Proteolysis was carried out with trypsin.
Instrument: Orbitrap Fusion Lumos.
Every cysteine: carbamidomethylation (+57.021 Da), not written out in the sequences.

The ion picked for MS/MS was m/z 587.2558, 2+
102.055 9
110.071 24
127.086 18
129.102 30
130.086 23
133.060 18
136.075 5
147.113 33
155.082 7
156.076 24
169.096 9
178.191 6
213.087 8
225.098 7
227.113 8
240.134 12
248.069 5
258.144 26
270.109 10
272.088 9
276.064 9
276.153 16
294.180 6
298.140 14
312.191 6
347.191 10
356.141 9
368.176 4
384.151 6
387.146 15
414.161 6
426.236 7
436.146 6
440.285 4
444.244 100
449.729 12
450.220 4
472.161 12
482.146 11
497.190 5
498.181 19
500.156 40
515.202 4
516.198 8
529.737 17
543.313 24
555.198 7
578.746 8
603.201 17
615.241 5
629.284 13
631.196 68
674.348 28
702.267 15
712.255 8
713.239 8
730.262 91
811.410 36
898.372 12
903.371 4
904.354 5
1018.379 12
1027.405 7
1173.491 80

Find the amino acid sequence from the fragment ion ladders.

Precursor: m/z 587.2558; charge: 2+; neutral mass: 1172.497 Da.

The y ladder begins at 19.018 (water plus a proton) and is read from the C-terminus:
y1 147.113: +128.095 = K
y2 276.153: +129.040 = E
y3 347.191: +71.038 = A
y4 444.244: +97.053 = P
y5 543.313: +99.069 = V
y6 674.348: +131.035 = M
y7 811.410: +137.062 = H
The whole peptide (MH+) lies 362.09 above the last y ion, matching a gap, not read here

b ladder, read from the N-terminal end, beginning with a proton (1.007):
b2 276.064: +275.057 = a gap that fits C(+57.02) + D (order open)
b4 500.156: +224.092 = a gap that fits H + S (order open)
b5 631.196: +131.040 = M
b6 730.262: +99.066 = V
b? 1027.405: +297.143 = a gap, not read here
From the final b ion to the full peptide (MH+, water subtracted): 128.09 = K

From b 276.064, y 811.410 and the neutral mass: 87.04 = S

From these steps alone: [gap 275.057]SHMVPAEK.

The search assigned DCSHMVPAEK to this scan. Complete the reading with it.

Gap 275.057 -> DC(+57.02) (275.058)
Total: 1172.495 Da calculated, 1172.497 Da from the precursor.

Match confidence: 0.99
Ion assignments:
y1: 147.11
y2: 276.15
y3: 347.19
y4: 444.24
y5: 543.31
y6: 674.35
y7: 811.41
y8++: 449.73
y9++: 529.74
b2: 276.06
b4: 500.16
b5: 631.20
b6: 730.26
b7++: 414.16
b9: 1027.41
y1-H2O: 129.10
y1-NH3: 130.09
y2-H2O: 258.14
y4-H2O: 426.24
b4-H2O: 482.15
b6-H2O: 712.26
a2: 248.07
a4: 472.16
a5: 603.20
a6: 702.27
p-NH3++: 578.75
internal PA: 169.10
internal SH: 225.10
internal PAE: 298.14
internal HMV: 368.18
imm. E: 102.06
imm. H: 110.07